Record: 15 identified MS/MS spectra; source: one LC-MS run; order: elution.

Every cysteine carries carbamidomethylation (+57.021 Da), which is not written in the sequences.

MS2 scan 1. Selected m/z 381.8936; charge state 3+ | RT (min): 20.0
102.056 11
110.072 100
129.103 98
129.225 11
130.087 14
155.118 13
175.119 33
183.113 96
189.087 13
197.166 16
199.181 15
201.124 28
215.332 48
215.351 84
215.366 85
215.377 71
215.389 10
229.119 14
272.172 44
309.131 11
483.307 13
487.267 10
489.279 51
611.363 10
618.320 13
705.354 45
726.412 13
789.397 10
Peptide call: KIINQM[Oxidation]KPR
Confidence in the match: 90%
PTMs: oxidation on M6
Bonds covered: 3 of 8
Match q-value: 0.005
Neutral mass: 1142.659 Da
Annotated peaks: y1 = 175.12, y2 = 272.17, y4-CH4SO = 483.31, y5-CH4SO = 611.36, y6 = 789.40

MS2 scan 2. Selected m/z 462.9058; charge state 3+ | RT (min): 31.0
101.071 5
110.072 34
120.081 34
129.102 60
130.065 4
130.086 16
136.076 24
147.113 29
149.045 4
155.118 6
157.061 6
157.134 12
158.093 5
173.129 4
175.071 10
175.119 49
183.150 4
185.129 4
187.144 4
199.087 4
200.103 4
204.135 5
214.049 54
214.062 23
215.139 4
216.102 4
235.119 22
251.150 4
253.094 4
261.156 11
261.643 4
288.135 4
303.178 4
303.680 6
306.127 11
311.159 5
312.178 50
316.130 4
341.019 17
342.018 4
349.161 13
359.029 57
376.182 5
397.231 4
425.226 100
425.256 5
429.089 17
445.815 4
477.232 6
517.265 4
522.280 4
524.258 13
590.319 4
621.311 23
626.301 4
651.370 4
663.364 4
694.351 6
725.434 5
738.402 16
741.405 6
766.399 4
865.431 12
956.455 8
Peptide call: RGGPGPPFPPDHR
Confidence in the match: 99%
PTMs: none
Bonds covered: 6 of 12
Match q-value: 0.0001
Organism: Homo sapiens
Neutral mass: 1385.696 Da
Annotated peaks: H immonium = 110.07, F immonium = 120.08, y1-NH3 = 158.09, y1 = 175.12, b6^2 = 261.64, y5^2 = 311.16, y2 = 312.18, y6-NH3^2 = 376.18, a5 = 397.23, b5 = 425.23, b6 = 522.28, y4 = 524.26, y5 = 621.31, a8 = 738.40, b8 = 766.40, y7 = 865.43

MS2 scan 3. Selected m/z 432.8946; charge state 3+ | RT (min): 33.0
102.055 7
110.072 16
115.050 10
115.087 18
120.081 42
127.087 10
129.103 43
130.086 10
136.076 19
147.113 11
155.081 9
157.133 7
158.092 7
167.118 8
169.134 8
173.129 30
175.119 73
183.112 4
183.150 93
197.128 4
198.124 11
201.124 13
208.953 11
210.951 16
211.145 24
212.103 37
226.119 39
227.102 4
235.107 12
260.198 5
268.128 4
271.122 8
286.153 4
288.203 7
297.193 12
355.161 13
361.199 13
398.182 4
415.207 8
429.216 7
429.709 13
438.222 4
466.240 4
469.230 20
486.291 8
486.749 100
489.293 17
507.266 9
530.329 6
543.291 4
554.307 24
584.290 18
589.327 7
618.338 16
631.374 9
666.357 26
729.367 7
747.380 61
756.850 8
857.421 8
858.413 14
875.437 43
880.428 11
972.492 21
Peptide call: GGPLPQEEKWR
Confidence in the match: 99%
PTMs: none
Bonds covered: 9 of 10
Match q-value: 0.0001
Organism: Homo sapiens
Neutral mass: 1295.662 Da
Annotated peaks: E immonium = 102.06, b2 = 115.05, internal GP-CO = 127.09, internal GP = 155.08, y1-NH3 = 158.09, y1 = 175.12, internal PL-CO = 183.15, internal PQ-CO = 198.12, internal PL = 211.15, b3 = 212.10, internal PQ = 226.12, internal PQE = 355.16, y2 = 361.20, y6-H2O^2 = 429.22, y6-NH3^2 = 429.71, y6^2 = 438.22, y7^2 = 486.75, y3 = 489.29, y8^2 = 543.29, y4 = 618.34, y5-H2O = 729.37, y5 = 747.38, y6-H2O = 857.42, y6-NH3 = 858.41, y6 = 875.44, y7 = 972.49

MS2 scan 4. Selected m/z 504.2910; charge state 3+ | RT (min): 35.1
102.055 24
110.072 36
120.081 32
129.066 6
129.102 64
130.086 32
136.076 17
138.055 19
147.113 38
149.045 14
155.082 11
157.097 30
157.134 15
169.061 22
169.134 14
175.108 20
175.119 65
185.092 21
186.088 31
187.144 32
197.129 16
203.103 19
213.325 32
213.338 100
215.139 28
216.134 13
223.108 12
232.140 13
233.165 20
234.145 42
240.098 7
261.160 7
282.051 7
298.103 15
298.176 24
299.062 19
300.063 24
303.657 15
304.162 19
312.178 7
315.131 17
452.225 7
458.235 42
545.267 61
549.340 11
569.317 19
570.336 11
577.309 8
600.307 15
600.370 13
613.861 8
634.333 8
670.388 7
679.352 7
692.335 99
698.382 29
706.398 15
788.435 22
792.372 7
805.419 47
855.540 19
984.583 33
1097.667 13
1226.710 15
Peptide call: VGQEIEVRPGIVSK
Confidence in the match: 85%
Alternative assignments: VGQELEVRPGIVSK (prob. 10%)
The I/L forms fit the peaks equally well.
PTMs: none
Bonds covered: 9 of 13
Neutral mass: 1509.851 Da
Annotated peaks (first sequence): E immonium = 102.06, a2 = 129.10, y1-NH3 = 130.09, y1 = 147.11, b2 = 157.10, y4-NH3^2 = 215.14, y2-H2O = 216.13, y2 = 234.15, internal GQE = 315.13, y10^2 = 549.34, y6 = 600.37, y11^2 = 613.86, y13^2 = 706.40, y8 = 855.54, y9 = 984.58, y10 = 1097.67, y11 = 1226.71

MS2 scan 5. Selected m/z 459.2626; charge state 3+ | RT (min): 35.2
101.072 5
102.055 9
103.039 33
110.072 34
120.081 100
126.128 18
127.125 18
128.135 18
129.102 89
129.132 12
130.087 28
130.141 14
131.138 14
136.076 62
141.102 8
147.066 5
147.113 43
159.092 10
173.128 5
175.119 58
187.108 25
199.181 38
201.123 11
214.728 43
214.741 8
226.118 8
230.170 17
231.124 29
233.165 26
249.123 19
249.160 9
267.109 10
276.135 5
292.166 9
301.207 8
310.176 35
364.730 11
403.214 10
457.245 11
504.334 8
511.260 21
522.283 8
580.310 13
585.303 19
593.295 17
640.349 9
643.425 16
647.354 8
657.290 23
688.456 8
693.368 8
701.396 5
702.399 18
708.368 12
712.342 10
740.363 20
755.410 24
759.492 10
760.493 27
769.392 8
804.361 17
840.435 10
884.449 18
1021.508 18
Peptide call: ILKHEGLGAFYK
Confidence in the match: 99%
PTMs: none
Bonds covered: 7 of 11
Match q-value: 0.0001
Organism: Homo sapiens
Neutral mass: 1374.766 Da
Annotated peaks: E immonium = 102.06, H immonium = 110.07, F immonium = 120.08, y1-H2O = 129.10, y1-NH3 = 130.09, Y immonium = 136.08, y1 = 147.11, a2 = 199.18, internal GAF = 276.14, y2-H2O = 292.17, y2 = 310.18, y3 = 457.25, y9^2 = 511.26, y5 = 585.30, y7 = 755.41, y8 = 884.45, y9 = 1021.51

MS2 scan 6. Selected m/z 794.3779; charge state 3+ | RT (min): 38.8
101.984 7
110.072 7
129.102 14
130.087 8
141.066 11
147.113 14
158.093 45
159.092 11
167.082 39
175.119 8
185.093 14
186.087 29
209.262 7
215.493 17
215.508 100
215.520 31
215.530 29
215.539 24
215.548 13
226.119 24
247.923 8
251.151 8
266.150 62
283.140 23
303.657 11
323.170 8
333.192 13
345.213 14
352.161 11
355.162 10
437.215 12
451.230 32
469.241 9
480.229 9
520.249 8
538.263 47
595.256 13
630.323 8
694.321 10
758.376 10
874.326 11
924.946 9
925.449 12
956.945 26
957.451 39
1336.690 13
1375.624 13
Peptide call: NAPSVPPQNTPQEAQQVDM[Oxidation]WK
Confidence in the match: 90%
PTMs: oxidation on M19
Bonds covered: 9 of 20
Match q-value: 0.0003
Organism: Homo sapiens
Neutral mass: 2380.112 Da
Annotated peaks: y1-H2O = 129.10, y1-NH3 = 130.09, y1 = 147.11, a2 = 158.09, W immonium = 159.09, b2 = 186.09, b3 = 283.14, internal PPQ = 323.17, y2 = 333.19, b4-H2O = 352.16, internal PQE = 355.16, internal PPQN = 437.22, b5-H2O = 451.23, b5 = 469.24, y3 = 480.23, internal PPQNT = 538.26, y4 = 595.26, y5-CH4SO = 630.32, y5 = 694.32, y16-CH4SO^2 = 924.95, y16-CH4SO^2+i = 925.45, y16^2 = 956.95, y16^2+i = 957.45, y11 = 1375.62

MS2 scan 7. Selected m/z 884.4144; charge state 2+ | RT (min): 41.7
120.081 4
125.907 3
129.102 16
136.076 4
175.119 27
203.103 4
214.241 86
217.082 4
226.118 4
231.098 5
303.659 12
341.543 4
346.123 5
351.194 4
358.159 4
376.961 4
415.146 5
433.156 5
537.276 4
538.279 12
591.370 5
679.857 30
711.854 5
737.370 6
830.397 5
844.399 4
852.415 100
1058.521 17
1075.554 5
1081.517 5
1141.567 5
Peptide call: TEDSLM[Oxidation]PEEEFLRR
Confidence in the match: 90%
PTMs: oxidation on M6
Bonds covered: 6 of 13
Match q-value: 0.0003
Organism: Homo sapiens
Neutral mass: 1766.814 Da
Annotated peaks: F immonium = 120.08, y1 = 175.12, a2 = 203.10, b2 = 231.10, b3 = 346.12, b4-H2O = 415.15, b4 = 433.16, y8^2 = 538.28, y4 = 591.37, y11-CH4SO^2 = 679.86, y11^2 = 711.85, precursor-CH4SO^2 = 852.42, y8-NH3 = 1058.52, y8 = 1075.55

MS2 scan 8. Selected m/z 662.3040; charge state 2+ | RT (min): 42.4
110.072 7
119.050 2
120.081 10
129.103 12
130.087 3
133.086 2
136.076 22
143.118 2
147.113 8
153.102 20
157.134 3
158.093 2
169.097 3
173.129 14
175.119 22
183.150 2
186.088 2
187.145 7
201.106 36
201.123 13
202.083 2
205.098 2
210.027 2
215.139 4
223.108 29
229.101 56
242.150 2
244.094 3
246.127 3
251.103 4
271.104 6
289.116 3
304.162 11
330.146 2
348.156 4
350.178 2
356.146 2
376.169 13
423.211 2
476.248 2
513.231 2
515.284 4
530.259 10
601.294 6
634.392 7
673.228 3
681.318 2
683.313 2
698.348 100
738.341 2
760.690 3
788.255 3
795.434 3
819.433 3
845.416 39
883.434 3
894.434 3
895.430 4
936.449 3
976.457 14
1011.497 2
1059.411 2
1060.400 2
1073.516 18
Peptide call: SYPMFPAPEER
Confidence in the match: 99%
PTMs: none
Bonds covered: 8 of 10
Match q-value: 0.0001
Organism: Homo sapiens
Neutral mass: 1322.593 Da
Annotated peaks: F immonium = 120.08, Y immonium = 136.08, y1-NH3 = 158.09, internal PA = 169.10, y1 = 175.12, internal PM-CO = 201.11, a2 = 223.11, internal PM = 229.10, b2 = 251.10, y2 = 304.16, b3-H2O = 330.15, b3 = 348.16, internal PEE = 356.15, internal PMF = 376.17, y7^2 = 423.21, y4-NH3 = 513.23, y4 = 530.26, y5 = 601.29, y6-NH3 = 681.32, y6 = 698.35, y7 = 845.42, y8 = 976.46, y9 = 1073.52

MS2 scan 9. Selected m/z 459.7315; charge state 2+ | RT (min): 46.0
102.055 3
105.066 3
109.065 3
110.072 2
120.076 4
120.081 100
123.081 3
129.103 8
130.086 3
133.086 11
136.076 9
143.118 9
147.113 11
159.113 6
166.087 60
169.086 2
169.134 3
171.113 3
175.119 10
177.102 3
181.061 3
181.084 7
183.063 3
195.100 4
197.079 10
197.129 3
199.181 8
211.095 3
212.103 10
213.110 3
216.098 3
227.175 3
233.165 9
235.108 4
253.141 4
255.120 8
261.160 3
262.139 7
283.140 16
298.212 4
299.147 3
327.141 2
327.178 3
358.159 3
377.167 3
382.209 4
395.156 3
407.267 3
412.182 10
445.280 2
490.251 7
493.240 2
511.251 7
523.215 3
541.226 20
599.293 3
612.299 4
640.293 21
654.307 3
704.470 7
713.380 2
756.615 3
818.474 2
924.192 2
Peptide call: VPNAEEIF
Confidence in the match: 99%
PTMs: none
Bonds covered: 5 of 7
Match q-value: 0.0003
Organism: Homo sapiens
Neutral mass: 917.448 Da
Annotated peaks: E immonium = 102.06, F immonium = 120.08, y1 = 166.09, a2 = 169.13, b2 = 197.13, internal PN = 212.10, y2-H2O = 261.16, internal PNA = 283.14, b4 = 382.21, internal PNAE = 412.18, b5-H2O = 493.24, b5 = 511.25, internal PNAEE = 541.23, a6 = 612.30, b6 = 640.29, internal PNAEEI = 654.31

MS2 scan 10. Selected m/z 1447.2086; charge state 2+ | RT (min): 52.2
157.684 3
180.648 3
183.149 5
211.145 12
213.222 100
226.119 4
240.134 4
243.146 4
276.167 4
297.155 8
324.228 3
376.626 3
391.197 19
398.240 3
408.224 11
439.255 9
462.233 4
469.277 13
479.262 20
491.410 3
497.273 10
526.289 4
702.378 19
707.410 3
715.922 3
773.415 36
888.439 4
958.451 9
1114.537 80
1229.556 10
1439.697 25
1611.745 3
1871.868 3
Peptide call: SLGPAAPIIDSPYGDPIDPEDAPESITR
Confidence in the match: 90%
PTMs: none
Bonds covered: 11 of 27
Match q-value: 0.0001
Organism: Homo sapiens
Neutral mass: 2892.403 Da
Annotated peaks: internal PI-CO = 183.15, internal PI = 211.15, internal GPA = 226.12, b3-H2O = 240.13, y2 = 276.17, internal GPAA = 297.16, internal PII = 324.23, b5-H2O = 408.22, internal PIID = 439.26, a6 = 469.28, b6-H2O = 479.26, b6 = 497.27, internal PIIDS = 526.29, y6 = 702.38, b8 = 707.41, y7 = 773.42, y8 = 888.44, y10 = 1114.54, y11 = 1229.56, y13 = 1439.70, y15 = 1611.75, y17 = 1871.87

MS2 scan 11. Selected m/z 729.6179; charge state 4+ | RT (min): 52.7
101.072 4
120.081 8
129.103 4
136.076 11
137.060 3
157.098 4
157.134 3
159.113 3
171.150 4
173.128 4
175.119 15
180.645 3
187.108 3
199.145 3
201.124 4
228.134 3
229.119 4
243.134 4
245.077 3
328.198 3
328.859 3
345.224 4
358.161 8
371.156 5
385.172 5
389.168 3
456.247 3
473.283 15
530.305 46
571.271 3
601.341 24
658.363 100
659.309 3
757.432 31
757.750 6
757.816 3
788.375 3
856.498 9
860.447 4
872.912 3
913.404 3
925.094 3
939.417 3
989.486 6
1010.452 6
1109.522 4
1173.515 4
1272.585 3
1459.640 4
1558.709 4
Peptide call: VSDSISAQYPVVDHEFDAVVVGAGGAGLR
Confidence in the match: 90%
PTMs: none
Bonds covered: 11 of 28
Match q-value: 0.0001
Organism: Homo sapiens
Neutral mass: 2914.442 Da
Annotated peaks: Q immonium = 101.07, F immonium = 120.08, internal VG-CO = 129.10, Y immonium = 136.08, internal VG = 157.10, a2 = 159.11, internal VV-CO = 171.15, internal SI-CO = 173.13, y1 = 175.12, b2 = 187.11, internal VV = 199.15, internal SI = 201.12, internal VGA = 228.13, y3-NH3 = 328.20, y3 = 345.22, b4-H2O = 371.16, b4 = 389.17, y5 = 473.28, y6 = 530.31, b6-H2O = 571.27, y7 = 601.34, y8 = 658.36, y9 = 757.43, b8 = 788.38, y10 = 856.50

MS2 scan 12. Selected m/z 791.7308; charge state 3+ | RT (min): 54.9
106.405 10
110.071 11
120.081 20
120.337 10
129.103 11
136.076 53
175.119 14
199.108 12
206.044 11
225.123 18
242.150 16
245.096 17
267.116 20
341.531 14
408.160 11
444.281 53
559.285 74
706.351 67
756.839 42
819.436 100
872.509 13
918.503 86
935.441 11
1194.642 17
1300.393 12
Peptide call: LQSYVDAGTPM[Oxidation]YLVIFPEGTR
Confidence in the match: 90%
PTMs: oxidation on M11
Bonds covered: 8 of 20
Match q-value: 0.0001
Organism: Homo sapiens
Neutral mass: 2372.171 Da
Annotated peaks: F immonium = 120.08, Y immonium = 136.08, y1 = 175.12, internal TP = 199.11, b2-NH3 = 225.12, b2 = 242.15, internal PM[Oxidation] = 245.10, internal PM[Oxidation]Y = 408.16, y5 = 559.29, b6 = 706.35, y7 = 819.44, y8 = 918.50, b9 = 935.44, y10 = 1194.64

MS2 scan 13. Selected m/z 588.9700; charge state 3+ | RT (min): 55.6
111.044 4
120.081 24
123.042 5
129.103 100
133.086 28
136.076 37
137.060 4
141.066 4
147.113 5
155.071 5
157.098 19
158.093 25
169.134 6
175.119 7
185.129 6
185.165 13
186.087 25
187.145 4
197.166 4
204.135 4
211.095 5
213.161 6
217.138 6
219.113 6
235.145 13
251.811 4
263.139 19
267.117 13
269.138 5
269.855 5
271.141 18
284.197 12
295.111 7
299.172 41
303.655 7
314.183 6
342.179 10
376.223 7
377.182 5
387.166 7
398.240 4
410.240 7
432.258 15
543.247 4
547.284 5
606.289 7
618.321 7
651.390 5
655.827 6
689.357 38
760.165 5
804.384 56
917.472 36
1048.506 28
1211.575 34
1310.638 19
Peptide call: GVNAIVYMIDAADREK
Confidence in the match: 99%
PTMs: none
Bonds covered: 13 of 15
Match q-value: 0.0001
Organism: Homo sapiens
Neutral mass: 1763.888 Da
Annotated peaks: a2 = 129.10, Y immonium = 136.08, y1 = 147.11, b2 = 157.10, internal NA-CO = 158.09, internal AI = 185.13, internal IV-CO = 185.17, internal NA = 186.09, internal IV = 213.16, internal VY-CO = 235.15, internal VY = 263.14, internal YM-CO = 267.12, b3 = 271.14, internal AIV = 284.20, internal YM = 295.11, internal NAI = 299.17, a4 = 314.18, b4 = 342.18, internal IVY = 376.22, internal VNAI = 398.24, y3 = 432.26, y4 = 547.28, y10^2 = 606.29, y5 = 618.32, y11^2 = 655.83, y6 = 689.36, y7 = 804.38, y8 = 917.47, y9 = 1048.51, y10 = 1211.58, y11 = 1310.64

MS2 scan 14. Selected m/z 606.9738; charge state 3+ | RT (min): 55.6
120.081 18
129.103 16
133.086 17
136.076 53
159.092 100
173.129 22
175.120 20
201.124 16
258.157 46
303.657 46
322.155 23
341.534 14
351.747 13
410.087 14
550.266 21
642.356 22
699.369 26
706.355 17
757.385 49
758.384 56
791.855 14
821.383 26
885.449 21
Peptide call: AKDAELAWIDGVLDM[Oxidation]R
Confidence in the match: 90%
PTMs: oxidation on M15
Bonds covered: 7 of 15
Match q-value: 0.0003
Organism: Homo sapiens
Neutral mass: 1817.900 Da
Annotated peaks: W immonium = 159.09, y1 = 175.12, y2-CH4SO = 258.16, y2 = 322.16, y4 = 550.27, y6-CH4SO = 642.36, b7 = 699.37, y6 = 706.36, y7-CH4SO = 757.39, y7 = 821.38, b8 = 885.45

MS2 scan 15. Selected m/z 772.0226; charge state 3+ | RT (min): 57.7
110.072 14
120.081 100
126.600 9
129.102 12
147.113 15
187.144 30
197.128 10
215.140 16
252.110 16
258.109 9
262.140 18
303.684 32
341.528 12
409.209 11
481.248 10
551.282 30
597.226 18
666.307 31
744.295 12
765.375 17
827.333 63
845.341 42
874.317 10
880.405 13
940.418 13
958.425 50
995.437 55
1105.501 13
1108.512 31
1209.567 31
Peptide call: HNTEDFTLFTLDDVDAAFDK
Confidence in the match: 99%
PTMs: none
Bonds covered: 15 of 19
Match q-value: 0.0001
Organism: Homo sapiens
Neutral mass: 2313.046 Da
Annotated peaks: H immonium = 110.07, F immonium = 120.08, y1-H2O = 129.10, y1 = 147.11, internal TL-CO = 187.14, internal TL-H2O = 197.13, internal TL = 215.14, b2 = 252.11, internal DAA = 258.11, y2 = 262.14, y3 = 409.21, y5 = 551.28, b5 = 597.23, y6 = 666.31, b6 = 744.30, y7 = 765.38, b7-H2O = 827.33, b7 = 845.34, y8 = 880.41, b8-H2O = 940.42, b8 = 958.43, y9 = 995.44, b9 = 1105.50, y10 = 1108.51, y11 = 1209.57

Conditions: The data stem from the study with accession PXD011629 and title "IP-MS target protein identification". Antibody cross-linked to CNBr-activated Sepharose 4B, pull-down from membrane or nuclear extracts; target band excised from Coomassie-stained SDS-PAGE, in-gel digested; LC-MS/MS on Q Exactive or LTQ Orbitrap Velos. Protein cleavage by trypsin. Fragmentation was carried out by HCD.